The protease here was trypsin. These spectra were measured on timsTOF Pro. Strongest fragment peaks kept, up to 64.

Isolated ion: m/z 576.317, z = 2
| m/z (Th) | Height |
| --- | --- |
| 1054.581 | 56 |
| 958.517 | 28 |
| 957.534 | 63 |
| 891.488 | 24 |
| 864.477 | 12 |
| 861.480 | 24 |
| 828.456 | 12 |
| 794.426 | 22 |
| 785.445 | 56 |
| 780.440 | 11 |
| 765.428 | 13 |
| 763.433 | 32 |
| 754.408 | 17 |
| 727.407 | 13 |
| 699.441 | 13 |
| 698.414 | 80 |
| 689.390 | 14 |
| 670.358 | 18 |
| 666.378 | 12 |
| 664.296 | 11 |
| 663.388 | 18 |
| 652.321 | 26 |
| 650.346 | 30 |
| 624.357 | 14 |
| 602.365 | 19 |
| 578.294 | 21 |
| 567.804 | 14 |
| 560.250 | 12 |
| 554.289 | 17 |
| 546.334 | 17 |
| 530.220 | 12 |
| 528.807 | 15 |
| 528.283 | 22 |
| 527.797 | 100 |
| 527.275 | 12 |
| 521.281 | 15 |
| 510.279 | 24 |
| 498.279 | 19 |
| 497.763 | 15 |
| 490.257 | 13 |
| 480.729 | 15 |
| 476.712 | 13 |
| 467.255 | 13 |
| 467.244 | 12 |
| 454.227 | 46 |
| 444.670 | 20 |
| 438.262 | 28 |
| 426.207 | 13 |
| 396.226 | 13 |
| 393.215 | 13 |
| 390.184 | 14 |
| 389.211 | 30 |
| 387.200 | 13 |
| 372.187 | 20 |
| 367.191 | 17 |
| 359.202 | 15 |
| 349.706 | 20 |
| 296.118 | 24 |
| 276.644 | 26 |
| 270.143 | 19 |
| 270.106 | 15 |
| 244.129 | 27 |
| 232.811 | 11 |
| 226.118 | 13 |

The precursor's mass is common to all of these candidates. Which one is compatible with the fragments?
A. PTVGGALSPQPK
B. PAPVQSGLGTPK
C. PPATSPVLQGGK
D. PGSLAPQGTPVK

C fits best.

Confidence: 99%
Fragment assignments:
389.211: y(4)
698.414: y(7) +PVL
785.445: y(8) +S
957.534: y(10) +AT
1054.581: y(11) +P
527.797: y(11)++
367.191: b(4)
454.227: b(5) +S
650.346: b(7) +PV
763.433: b(8) +L
891.488: b(9) +Q
244.129: y(3)-NH3
372.187: y(4)-NH3
567.804: precursor-NH3++
270.143: int(PAT)